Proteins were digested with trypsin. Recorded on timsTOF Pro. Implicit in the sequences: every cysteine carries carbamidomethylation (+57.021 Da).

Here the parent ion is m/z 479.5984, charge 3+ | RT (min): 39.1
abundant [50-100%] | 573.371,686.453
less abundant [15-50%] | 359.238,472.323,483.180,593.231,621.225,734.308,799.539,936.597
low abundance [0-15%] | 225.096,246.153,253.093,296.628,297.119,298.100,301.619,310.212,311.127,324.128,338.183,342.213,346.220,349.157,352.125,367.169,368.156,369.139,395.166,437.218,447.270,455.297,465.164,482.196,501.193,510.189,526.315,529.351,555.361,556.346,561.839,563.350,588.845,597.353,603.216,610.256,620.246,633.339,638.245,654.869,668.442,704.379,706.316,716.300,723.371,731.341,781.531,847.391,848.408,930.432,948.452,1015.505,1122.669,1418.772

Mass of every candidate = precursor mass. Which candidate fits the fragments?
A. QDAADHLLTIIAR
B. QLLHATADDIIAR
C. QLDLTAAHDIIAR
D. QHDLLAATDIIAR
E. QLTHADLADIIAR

A, i.e. QDAADHLLTIIAR. b and y ions that find a matching peak: 14 for A, 4 for B, 4 for C, 4 for D and 4 for E.

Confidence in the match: 99%
Peak assignments: 573.37 -> y5, 686.45 -> y6, 472.32 -> y4, 483.18 -> b5-18, 621.23 -> b6-17, 359.24 -> y3, 799.54 -> y7, 936.60 -> y8, 734.31 -> b7-17, 367.17 -> b7-18(2+), 297.12 -> b3-18, 246.15 -> y2, 620.25 -> b6-18, 1122.67 -> y10, 324.13 -> internal ADH, 253.09 -> internal DH, 368.16 -> b4-18, 654.87 -> y12(2+), 555.36 -> y5-18, 597.35 -> y11(2+), 342.21 -> y3-17, 668.44 -> y6-18, 526.32 -> y9(2+), 610.26 -> a6, 395.17 -> internal AADH, 847.39 -> b8-17, 638.25 -> b6, 781.53 -> y7-18, 298.10 -> b3-17, 561.84 -> y10(2+), 501.19 -> b5, 369.14 -> b4-17, 556.35 -> y5-17, 588.85 -> y11-17(2+), 455.30 -> y4-17, 225.10 -> internal DH-28